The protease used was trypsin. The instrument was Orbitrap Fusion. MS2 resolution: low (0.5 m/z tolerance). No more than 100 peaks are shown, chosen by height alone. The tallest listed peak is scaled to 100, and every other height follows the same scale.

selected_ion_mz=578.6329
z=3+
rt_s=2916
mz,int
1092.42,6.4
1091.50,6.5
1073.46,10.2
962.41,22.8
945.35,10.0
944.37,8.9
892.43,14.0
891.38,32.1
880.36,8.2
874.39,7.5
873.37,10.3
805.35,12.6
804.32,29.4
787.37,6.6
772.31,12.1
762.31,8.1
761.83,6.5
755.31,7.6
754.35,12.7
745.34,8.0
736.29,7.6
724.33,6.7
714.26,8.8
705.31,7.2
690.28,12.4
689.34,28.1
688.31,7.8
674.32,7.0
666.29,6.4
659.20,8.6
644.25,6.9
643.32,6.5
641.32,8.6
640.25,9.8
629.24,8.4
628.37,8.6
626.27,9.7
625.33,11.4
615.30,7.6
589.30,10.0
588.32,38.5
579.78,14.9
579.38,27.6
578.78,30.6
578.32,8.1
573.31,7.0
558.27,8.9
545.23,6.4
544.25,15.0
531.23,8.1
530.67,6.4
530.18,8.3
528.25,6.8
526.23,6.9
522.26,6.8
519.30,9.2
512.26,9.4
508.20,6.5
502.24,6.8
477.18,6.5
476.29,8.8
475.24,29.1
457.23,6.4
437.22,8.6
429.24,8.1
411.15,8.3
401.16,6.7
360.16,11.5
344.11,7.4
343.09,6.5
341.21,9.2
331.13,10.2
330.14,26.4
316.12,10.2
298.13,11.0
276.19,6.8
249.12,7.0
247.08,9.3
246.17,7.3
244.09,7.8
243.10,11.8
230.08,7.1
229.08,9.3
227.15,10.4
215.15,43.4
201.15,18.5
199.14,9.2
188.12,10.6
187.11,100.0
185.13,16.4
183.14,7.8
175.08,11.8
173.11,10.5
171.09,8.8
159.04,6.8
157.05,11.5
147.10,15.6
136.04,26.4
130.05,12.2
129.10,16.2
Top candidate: TITLDVEASDTIDNVK, probability 0.99
Monoisotopic mass: 1732.8731 Da; Precursor mass error: +2.2 ppm; Observed mass: 1732.877 Da; Stretches of unproven order: T1-I2
Peak identities:
- y1, 147.10
- y2, 246.17
- y3, 360.16
- y4, 475.24
- y5, 588.32
- y6, 689.34
- y7, 804.32
- y8, 891.38
- y9, 962.41
- y10, 1091.50
- b2, 215.15
- b3, 316.12
- b4, 429.24
- b5, 544.25
- b6, 643.32
- b7, 772.31
- b14^2+, 745.34
- y1-H2O, 129.10
- y2-NH3, 229.08
- y7-NH3, 787.37
- y12-H2O^2+, 644.25
- b3-H2O, 298.13
- b5-H2O, 526.23
- b6-H2O, 625.33
- b7-H2O, 754.35
- a2, 187.11
- a6, 615.30
- y4 M+1, 476.29
- b5 M+1, 545.23
- y5 M+1, 589.30
- y6 M+1, 690.28
- b7-H2O M+1, 755.31
- y7 M+1, 805.35
- y8 M+1, 892.43